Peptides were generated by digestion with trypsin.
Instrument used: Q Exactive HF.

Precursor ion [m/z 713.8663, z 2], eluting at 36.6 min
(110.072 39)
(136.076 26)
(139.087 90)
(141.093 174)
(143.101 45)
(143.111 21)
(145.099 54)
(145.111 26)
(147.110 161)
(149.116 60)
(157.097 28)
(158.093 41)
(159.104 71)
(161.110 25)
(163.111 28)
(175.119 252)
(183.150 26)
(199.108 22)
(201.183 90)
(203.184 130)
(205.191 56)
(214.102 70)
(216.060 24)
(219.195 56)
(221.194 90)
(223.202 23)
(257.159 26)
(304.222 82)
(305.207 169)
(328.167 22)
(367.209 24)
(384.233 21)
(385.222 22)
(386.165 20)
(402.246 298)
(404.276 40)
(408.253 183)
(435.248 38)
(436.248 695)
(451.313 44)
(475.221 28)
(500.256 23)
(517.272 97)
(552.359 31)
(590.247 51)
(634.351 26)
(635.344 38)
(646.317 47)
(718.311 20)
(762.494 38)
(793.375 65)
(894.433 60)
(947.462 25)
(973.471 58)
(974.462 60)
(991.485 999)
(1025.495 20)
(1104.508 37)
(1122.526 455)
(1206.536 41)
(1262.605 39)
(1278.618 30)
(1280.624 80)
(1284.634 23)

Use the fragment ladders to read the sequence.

Precursor (2+) at m/z 713.8663: neutral mass 1425.718 Da.

For the y series, read from the C-terminus and start from water plus a proton (19.018):
y1 175.119: +156.101 = R
y3 402.246: +227.127 = a gap (could be A + R, or L/I + N, or Q + V, in either order)
y4 517.272: +115.026 = D
y5 646.317: +129.045 = E
y6 793.375: +147.058 = F
y7 894.433: +101.058 = T
y8 991.485: +97.052 = P
Between the last y ion and the whole peptide (MH+): 435.24 = M with the terminal +304.21

b fragments, read from the N-terminus, starting with one proton (1.007):
b1 436.248: +435.241 = M with the terminal +304.21
b3 634.351: +198.103 = a gap (could be P + T, in either order)
b? 1025.495: +391.144 = unidentified residues
Whole peptide (MH+, less water) minus the last b ion: 383.22 = unidentified residues

From these steps alone: [iTRAQ8plex]-MPTFED[227.127 Da]R.

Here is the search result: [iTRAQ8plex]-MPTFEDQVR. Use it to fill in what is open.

227.127 Da is QV, whose residues add up to 227.127.
Total: 1425.723 Da calculated, 1425.718 Da from the precursor.

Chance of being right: 0.99
Annotated peaks: y1-NH3+ = 158.093, y1+ = 175.119, int. PT = 199.108, y2-NH3+ = 257.159, y3-H2O+ = 384.233, y3-NH3+ = 385.222, y3+ = 402.246, a1+ = 408.253, b1+ = 436.248, int. PTFE = 475.221, y4+ = 517.272, int. PTFED = 590.247, b3+ = 634.351, y5+ = 646.317, y6+ = 793.375, y7+ = 894.433, y8-H2O+ = 973.471, y8-NH3+ = 974.462, y8+ = 991.485, b6+ = 1025.495